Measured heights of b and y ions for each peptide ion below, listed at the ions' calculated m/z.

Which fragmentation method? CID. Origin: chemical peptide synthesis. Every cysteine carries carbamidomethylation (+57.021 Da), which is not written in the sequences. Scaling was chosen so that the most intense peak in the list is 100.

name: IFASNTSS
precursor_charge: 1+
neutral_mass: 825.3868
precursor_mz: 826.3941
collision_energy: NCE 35
masses: [261.1598, 294.1296, 332.1969, 408.1725, 419.2289, 495.2045, 533.2719, 566.2416, 634.3195, 713.3101, 721.3515]
heights: [6, 4, 6, 13, 11, 34, 51, 64, 100, 11, 75]
ann: ["b2", "y3", "b3", "y4", "b4", "y5", "b5", "y6", "b6", "y7", "b7"]

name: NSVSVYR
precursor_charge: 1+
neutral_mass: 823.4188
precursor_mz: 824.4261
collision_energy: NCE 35
masses: [301.1506, 338.1823, 388.1827, 437.2507, 487.2511, 524.2827, 623.3511, 650.3144, 710.3832]
heights: [100, 47, 43, 40, 28, 69, 78, 19, 72]
ann: ["b3", "y2", "b4", "y3", "b5", "y4", "y5", "b6", "y6"]

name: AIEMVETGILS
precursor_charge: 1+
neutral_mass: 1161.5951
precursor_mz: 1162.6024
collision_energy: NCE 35
masses: [544.2800, 619.3297, 673.3225, 718.3981, 774.3702, 831.3917, 944.4758, 1057.5598]
heights: [2, 2, 4, 1, 6, 23, 100, 81]
ann: ["b5", "y6", "b6", "y7", "b7", "b8", "b9", "b10"]

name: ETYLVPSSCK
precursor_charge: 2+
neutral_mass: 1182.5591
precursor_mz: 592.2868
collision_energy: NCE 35
masses: [231.0975, 394.1609, 477.2417, 507.2449, 578.2603, 606.3134, 677.3287, 790.3981, 953.4761]
heights: [1, 3, 3, 6, 100, 13, 20, 6, 4]
ann: ["b2", "b3", "y8(2+)", "b4", "y5", "b5", "y6", "b7", "y8"]

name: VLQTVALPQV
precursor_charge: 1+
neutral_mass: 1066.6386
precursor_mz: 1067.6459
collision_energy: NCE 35
masses: [343.1976, 456.2816, 527.3188, 541.3344, 612.3715, 626.3872, 725.4556, 727.4349, 822.5084, 855.4935, 950.5670, 968.5775]
heights: [4, 6, 3, 4, 17, 5, 100, 1, 2, 1, 21, 3]
ann: ["y3", "y4", "y5", "b5", "b6", "y6", "b7", "y7", "b8", "y8", "b9", "y9"]

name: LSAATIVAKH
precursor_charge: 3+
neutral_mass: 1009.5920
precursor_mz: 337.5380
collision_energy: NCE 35
masses: [156.0768, 201.1234, 227.6423, 355.2088, 370.2267, 405.7452, 444.2453, 449.2613, 454.2773, 557.3293]
heights: [6, 15, 3, 4, 8, 83, 1, 100, 44, 1]
ann: ["y1", "b2", "y4(2+)", "y3", "y7(2+)", "y8(2+)", "b5", "y9(2+)", "y4", "b6"]

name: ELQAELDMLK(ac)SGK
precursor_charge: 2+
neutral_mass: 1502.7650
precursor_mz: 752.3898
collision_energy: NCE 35
masses: [291.1663, 353.2018, 371.1925, 442.2296, 461.2718, 467.2573, 531.7786, 567.2972, 571.2722, 574.3559, 631.3265, 679.3370, 684.3563, 687.8685, 705.3964, 799.3832, 820.4233, 930.4237, 933.5074, 1043.5078, 1062.5499, 1133.5870, 1213.6133, 1261.6456, 1300.6454, 1357.6667, 1374.7297]
heights: [44, 37, 9, 6, 71, 1, 6, 2, 24, 30, 44, 5, 26, 5, 31, 13, 100, 17, 96, 35, 54, 55, 53, 7, 11, 7, 1]
ann: ["y3", "y6(2+)", "b3", "b4", "y4", "y8(2+)", "y9(2+)", "y10(2+)", "b5", "y5", "y11(2+)", "b12(2+)", "b6", "y12(2+)", "y6", "b7", "y7", "b8", "y8", "b9", "y9", "y10", "b10", "y11", "b11", "b12", "y12"]

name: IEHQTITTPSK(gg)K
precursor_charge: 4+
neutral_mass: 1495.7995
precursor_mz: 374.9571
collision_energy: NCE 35
masses: [130.4218, 147.1128, 243.1339, 254.6293, 259.1485, 287.1714, 296.8431, 305.1532, 337.6952, 361.6952, 380.1928, 388.2191, 389.2507, 412.2191, 418.8982, 444.7611, 450.9052, 461.9124, 462.7429, 476.2827, 573.3355, 609.2991, 674.3832, 692.3650, 722.3832, 775.4308]
heights: [2, 2, 4, 3, 13, 63, 3, 3, 6, 19, 4, 13, 7, 5, 14, 16, 1, 100, 38, 9, 34, 6, 1, 2, 1, 2]
ann: ["y2(3+)", "y1", "b2", "b4(2+)", "y6(3+)", "y4(2+)", "y7(3+)", "b5(2+)", "y5(2+)", "b6(2+)", "b3", "y6(2+)", "y2", "b7(2+)", "y10(3+)", "y7(2+)", "b11(3+)", "y11(3+)", "b8(2+)", "y3", "y4", "b5", "y5", "y11(2+)", "b6", "y6"]

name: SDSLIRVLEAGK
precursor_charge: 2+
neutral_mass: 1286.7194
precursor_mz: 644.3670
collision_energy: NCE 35
masses: [204.1343, 275.1714, 290.0983, 386.2216, 403.1823, 404.2140, 443.2794, 499.8215, 517.2980, 543.3375, 600.8510, 616.3665, 672.3675, 771.4359, 772.4676, 884.5200, 885.5516, 998.6357, 1013.5626, 1084.5997, 1085.6677, 1141.6212]
heights: [4, 18, 2, 5, 1, 6, 1, 2, 4, 100, 2, 4, 4, 4, 7, 15, 10, 1, 34, 13, 7, 10]
ann: ["y2", "y3", "b3", "b7(2+)", "b4", "y4", "y8(2+)", "y9(2+)", "y5", "y10(2+)", "y11(2+)", "y6", "b6", "b7", "y7", "b8", "y8", "y9", "b9", "b10", "y10", "b11"]

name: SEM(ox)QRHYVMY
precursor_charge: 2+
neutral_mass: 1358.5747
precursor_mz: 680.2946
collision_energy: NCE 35
masses: [313.1216, 393.1716, 412.1901, 434.7104, 474.7032, 492.1759, 498.7396, 524.2375, 572.2573, 575.2534, 589.7577, 636.7786, 648.2770, 712.3123, 785.3359, 868.4134, 948.3992, 996.4720, 1047.4677]
heights: [11, 2, 2, 1, 33, 18, 10, 100, 9, 11, 82, 3, 91, 3, 9, 2, 11, 2, 18]
ann: ["y2", "b6(2+)", "y3", "y6(2+)", "b7(2+)", "b4", "y7(2+)", "b8(2+)", "y8(2+)", "y4", "b9(2+)", "y9(2+)", "b5", "y5", "b6", "y6", "b7", "y7", "b8"]

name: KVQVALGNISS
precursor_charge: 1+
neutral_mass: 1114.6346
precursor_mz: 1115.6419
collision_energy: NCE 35
masses: [356.2292, 455.2976, 526.3348, 590.3144, 639.4188, 661.3515, 696.4403, 760.4199, 810.4832, 888.4785, 923.5673, 1010.5993]
heights: [1, 5, 10, 2, 20, 5, 13, 3, 16, 8, 100, 41]
ann: ["b3", "b4", "b5", "y6", "b6", "y7", "b7", "y8", "b8", "y9", "b9", "b10"]

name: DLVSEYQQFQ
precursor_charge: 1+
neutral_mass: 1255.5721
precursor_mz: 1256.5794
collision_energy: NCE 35
masses: [422.2034, 544.2613, 550.2620, 707.3246, 713.3253, 835.3832, 842.3679, 929.4000, 963.4418, 1028.4684, 1110.5103]
heights: [1, 2, 5, 8, 9, 13, 3, 15, 40, 6, 100]
ann: ["y3", "b5", "y4", "b6", "y5", "b7", "y6", "y7", "b8", "y8", "b9"]

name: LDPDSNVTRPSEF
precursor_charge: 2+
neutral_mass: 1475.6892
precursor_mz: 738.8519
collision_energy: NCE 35
masses: [479.2137, 528.2300, 624.7964, 635.3148, 642.2729, 656.3124, 682.3099, 741.3414, 835.4308, 842.3890, 949.4738, 998.4902, 1036.5059, 1151.5327, 1182.5750, 1248.5854]
heights: [36, 1, 100, 10, 2, 17, 2, 2, 5, 5, 3, 47, 5, 1, 1, 4]
ann: ["y4", "b5", "y11(2+)", "y5", "b6", "b12(2+)", "y12(2+)", "b7", "y7", "b8", "y8", "b9", "y9", "y10", "b11", "y11"]